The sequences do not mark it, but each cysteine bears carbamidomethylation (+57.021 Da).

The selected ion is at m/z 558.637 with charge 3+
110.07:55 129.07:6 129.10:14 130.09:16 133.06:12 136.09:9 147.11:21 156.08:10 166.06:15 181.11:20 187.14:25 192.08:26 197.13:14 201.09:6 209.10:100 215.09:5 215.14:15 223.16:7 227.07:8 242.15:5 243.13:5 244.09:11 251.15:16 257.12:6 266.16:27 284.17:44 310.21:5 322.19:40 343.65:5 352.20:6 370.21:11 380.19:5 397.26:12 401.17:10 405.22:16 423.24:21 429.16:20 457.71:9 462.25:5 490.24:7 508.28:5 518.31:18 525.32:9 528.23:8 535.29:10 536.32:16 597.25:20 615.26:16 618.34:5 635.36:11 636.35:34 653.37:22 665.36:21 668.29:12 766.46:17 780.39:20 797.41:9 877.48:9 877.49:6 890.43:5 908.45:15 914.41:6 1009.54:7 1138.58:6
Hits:
  AHITLEDQIQQIHK [99%]
Modifications: none
Formula: C73H120N22O23
Monoisotopic mass: 1672.8897 Da
Explained intensity: 72%
Cleavages seen: 12 of 13
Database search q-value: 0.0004
Measured neutral mass: 1672.889 Da
Order taken from the database: A1-H2
Fragment annotation: 110.07 [immonium H], 129.10 [y1-H2O], 130.09 [y1-NH3], 147.11 [y1], 181.11 [a2], 187.14 [internal-IT-CO], 197.13 [internal-IT-H2O], 209.10 [b2], 215.14 [internal-IT], 223.16 [internal-HI-CO], 242.15 [internal-QI], 243.13 [internal-LE], 244.09 [internal-DQ], 251.15 [internal-HI], 257.12 [internal-QQ], 266.16 [y2-H2O], 284.17 [y2], 322.19 [b3], 352.20 [internal-HIT], 370.21 [internal-QIQ], 397.26 [y3], 405.22 [b4-H2O], 423.24 [b4], 508.28 [y4-NH3], 518.31 [b5-H2O], 525.32 [y4], 536.32 [b5], 636.35 [y5-NH3], 653.37 [y5], 665.36 [b6], 766.46 [y6], 780.39 [b7], 877.49 [y7-NH3], 890.43 [b8-H2O], 908.45 [b8], 1009.54 [y8], 1138.58 [y9]

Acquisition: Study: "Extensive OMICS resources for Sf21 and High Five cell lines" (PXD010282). Species in the dataset: Spodoptera frugiperda and Trichoplusia ni. Conditions of this sample: strain: Sf21; material: cells; extract: tryptic peptides, high pH reversed-phase prefractionated; method: MaxQuant Andromeda peak list, HCD FTMS. Proteins were subjected to digestion with trypsin. Charge deconvolution was applied to those fragments whose charge was readable.